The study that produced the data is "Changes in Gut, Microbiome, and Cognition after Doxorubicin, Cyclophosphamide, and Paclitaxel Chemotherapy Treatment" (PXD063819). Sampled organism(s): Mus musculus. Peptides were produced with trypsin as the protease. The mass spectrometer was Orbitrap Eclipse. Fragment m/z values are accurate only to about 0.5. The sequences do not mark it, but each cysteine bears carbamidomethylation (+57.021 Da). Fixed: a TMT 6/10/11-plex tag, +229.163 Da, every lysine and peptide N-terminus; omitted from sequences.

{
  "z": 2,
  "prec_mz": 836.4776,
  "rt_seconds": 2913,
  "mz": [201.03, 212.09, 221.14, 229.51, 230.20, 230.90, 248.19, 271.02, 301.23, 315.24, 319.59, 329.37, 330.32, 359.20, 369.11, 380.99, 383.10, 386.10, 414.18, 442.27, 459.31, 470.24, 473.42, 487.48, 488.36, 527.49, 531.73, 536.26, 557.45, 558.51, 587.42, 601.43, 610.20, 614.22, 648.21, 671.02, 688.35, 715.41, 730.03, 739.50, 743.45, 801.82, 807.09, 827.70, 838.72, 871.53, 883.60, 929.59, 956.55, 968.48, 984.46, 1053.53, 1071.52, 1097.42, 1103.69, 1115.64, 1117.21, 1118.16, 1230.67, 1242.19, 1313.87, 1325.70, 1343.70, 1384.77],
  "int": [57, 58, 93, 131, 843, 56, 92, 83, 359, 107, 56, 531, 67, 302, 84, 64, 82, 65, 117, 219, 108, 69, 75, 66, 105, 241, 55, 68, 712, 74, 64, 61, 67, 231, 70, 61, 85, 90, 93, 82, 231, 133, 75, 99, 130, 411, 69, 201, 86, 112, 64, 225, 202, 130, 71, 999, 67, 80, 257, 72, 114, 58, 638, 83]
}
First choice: VLDGEQLSIEALR - confident
PTMs: only the fixed ones | Elemental formula: C70[13C]4H127N18[15N]O24 | Error: +0.0 ppm | Backbone bonds with an ion: 11 of 12 | Protein: Cell adhesion molecule CEACAM20 (Ceacam20, Q9D2Z1) | Position in protein: 378-390
Peaks accounted for: 301.23 [a1+]; 329.37 [b1+]; 359.20 [y3+]; 414.18 [a2+]; 442.27 [b2+]; 470.24 [y4-H2O+]; 488.36 [y4+]; 557.45 [b3+]; 601.43 [y5+]; 614.22 [b4+]; 688.35 [y6+]; 715.41 [a5+]; 743.45 [b5+]; 827.70 [prec-H2O++]; 871.53 [b6+]; 929.59 [y8+]; 956.55 [a7+]; 984.46 [b7+]; 1053.53 [b8-H2O+]; 1071.52 [b8+]; 1115.64 [y10+]; 1230.67 [y11+]; 1313.87 [b10+]; 1325.70 [y12-H2O+]; 1343.70 [y12+]; 1384.77 [b11+]